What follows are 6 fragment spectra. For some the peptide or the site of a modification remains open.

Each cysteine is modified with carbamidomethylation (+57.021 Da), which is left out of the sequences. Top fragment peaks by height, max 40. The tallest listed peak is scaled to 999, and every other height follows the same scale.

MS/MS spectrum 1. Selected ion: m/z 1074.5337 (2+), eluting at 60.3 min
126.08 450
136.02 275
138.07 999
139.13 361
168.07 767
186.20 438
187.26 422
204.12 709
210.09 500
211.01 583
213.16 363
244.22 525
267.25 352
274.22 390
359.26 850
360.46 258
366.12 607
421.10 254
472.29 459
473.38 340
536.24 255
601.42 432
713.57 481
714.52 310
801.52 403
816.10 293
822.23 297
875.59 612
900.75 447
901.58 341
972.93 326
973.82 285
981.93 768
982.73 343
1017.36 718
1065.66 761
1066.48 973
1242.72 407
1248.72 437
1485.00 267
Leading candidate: DAPDHQELNLDVSLQ[Deamidated]LPSR (probable)
Formula: C91H146N26O34
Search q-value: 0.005
Protein's organism: Homo sapiens
Neutral mass: 2147.053 Da
Stretches of unproven order: A2-D4, E7-L8, N9-D11, P17-R19
Fragment ions: 359.26 is y3 | 360.46 is y3 M+1 | 472.29 is y4 | 536.24 is b5 | 601.42 is y5 | 714.52 is y6 | 801.52 is y7 | 875.59 is y15^2 | 900.75 is y8 | 1017.36 is y18^2 | 1065.66 is precursor-H2O^2 | 1242.72 is y11 | 1248.72 is b11 | 1485.00 is y13

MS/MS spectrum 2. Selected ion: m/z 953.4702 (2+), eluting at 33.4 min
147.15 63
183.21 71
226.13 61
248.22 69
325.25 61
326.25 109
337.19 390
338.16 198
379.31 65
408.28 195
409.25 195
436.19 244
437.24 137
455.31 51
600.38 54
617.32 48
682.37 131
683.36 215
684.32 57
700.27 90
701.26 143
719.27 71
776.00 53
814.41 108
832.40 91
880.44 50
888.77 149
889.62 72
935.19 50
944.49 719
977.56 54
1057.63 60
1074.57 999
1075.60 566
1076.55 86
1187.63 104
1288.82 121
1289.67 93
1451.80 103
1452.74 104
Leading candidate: EPQ[Deamidated]VYTLPPSREEMTK (favoured) / EPQVYTLPPSREEMTK with an M+1 precursor (outside chance)
Neutral mass: 1904.926 Da
Fragment ions for the leading candidate: 147.15 is y1 | 248.22 is y2 | 379.31 is y3 | 455.31 is b4 | 600.38 is b5-H2O | 701.26 is b6-H2O | 719.27 is b6 | 776.00 is y13^2 | 814.41 is b7-H2O | 832.40 is b7 | 880.44 is y7 | 944.49 is precursor-H2O^2 | 977.56 is y8 | 1057.63 is y9-NH3 | 1074.57 is y9 | 1075.60 is y9 M+1 | 1187.63 is y10 | 1288.82 is y11 | 1289.67 is y11 M+1 | 1451.80 is y12 | 1452.74 is y12 M+1

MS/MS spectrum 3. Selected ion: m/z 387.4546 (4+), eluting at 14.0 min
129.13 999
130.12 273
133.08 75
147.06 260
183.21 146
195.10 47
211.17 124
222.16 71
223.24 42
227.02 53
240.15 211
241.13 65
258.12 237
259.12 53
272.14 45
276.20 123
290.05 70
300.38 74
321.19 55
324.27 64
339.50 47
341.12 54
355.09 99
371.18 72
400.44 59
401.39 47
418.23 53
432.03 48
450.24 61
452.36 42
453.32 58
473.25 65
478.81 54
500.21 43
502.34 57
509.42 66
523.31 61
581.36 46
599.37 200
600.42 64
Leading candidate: LKECCEKPLLEK (probable)
Formula: C66H115N17O21S2
Neutral mass: 1545.789 Da
Stretches of unproven order: L1-K7
Fragment ions: 129.13 is y1-H2O | 147.06 is y1 | 258.12 is y2-H2O | 276.20 is y2 | 502.34 is y4 | 523.31 is b8^2 | 581.36 is y5-H2O | 599.37 is y5 | 600.42 is y5 M+1

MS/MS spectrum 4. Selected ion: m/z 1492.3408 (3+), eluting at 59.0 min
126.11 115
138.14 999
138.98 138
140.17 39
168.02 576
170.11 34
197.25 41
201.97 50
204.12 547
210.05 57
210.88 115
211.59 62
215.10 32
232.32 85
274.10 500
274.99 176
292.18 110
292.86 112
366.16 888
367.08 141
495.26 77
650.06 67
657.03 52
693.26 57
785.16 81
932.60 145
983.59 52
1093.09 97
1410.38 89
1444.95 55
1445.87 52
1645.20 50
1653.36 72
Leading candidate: TYTVGCEECTVFPCLSIPCKLQSGTHCLWTDQLLQGSE (uncertain)
Neutral mass: 4474.001 Da
Fragment ions: 274.10 is y3-H2O | 292.18 is y3 | 366.16 is b3 | 367.08 is b3 M+1 | 1444.95 is b25^2

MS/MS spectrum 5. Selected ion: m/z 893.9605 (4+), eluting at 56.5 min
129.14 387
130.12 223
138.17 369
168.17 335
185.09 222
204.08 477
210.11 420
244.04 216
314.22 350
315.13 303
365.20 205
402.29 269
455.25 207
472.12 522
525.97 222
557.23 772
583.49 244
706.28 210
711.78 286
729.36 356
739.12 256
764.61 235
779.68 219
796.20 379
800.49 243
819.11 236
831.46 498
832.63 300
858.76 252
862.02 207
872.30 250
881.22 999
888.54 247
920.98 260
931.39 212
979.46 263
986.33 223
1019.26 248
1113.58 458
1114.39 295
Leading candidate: VKAFNNKGDGPYSLVAVINSAQDAPSEAPTEVGVK (outside chance)
Neutral mass: 3571.813 Da
Fragment ions: 129.14 is y1-H2O | 210.11 is b2-H2O | 365.20 is y7^2 | 402.29 is y4 | 557.23 is y11^2 | 729.36 is y7 | 796.20 is b15^2 | 800.49 is y8 | 831.46 is b16^2 | 881.22 is b17^2 | 1113.58 is y11 | 1114.39 is y11 M+1

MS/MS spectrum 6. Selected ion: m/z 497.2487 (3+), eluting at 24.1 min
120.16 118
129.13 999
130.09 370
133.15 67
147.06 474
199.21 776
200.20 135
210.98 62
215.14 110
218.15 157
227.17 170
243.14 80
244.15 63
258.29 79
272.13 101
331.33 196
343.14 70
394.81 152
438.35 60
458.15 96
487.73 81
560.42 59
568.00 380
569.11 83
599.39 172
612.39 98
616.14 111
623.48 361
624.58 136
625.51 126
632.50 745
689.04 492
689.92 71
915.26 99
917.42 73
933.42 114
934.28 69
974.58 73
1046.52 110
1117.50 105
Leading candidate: Q[Deamidated]EEKVWRQEEK (uncertain)
Neutral mass: 1488.724 Da
Fragment ions: 129.13 is y1-H2O | 147.06 is y1 | 438.35 is y6^2 | 487.73 is y7^2 | 616.14 is y9^2 | 974.58 is y7

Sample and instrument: Sample origin: Homo sapiens. The proteins underwent trypsin digestion. Instrument = Orbitrap Fusion. MS2 resolution: low (0.5 m/z tolerance).